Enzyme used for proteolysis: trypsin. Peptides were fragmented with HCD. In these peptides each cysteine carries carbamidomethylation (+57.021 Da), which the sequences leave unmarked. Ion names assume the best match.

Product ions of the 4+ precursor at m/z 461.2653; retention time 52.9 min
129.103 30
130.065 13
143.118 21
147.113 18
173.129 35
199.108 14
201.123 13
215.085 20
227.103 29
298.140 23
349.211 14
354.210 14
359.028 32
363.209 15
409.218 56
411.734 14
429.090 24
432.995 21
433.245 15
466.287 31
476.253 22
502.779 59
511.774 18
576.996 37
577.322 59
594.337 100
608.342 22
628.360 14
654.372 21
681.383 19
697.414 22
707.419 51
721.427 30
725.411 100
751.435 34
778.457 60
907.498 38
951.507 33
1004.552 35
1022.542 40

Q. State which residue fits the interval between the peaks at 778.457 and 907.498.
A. The gap comes to 129.041. The residue that fits is glutamate (E), residue mass 129.043.

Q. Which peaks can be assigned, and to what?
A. 129.103 is y1-H2O+, 147.113 is y1+, 298.140 is internal-APE, 354.210 is y5++, 432.995 is y14++++, 433.245 is y14++++ isotope, 476.253 is internal-AIQY, 502.779 is y8++, 594.337 is y4+, 654.372 is internal-PIRWT, 707.419 is y5+, 725.411 is internal-PIRWTA, 778.457 is y6+, 907.498 is y7+, 1004.552 is y8+

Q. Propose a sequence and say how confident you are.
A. IPIRWTAPEAIQYRK
Match confidence: very strong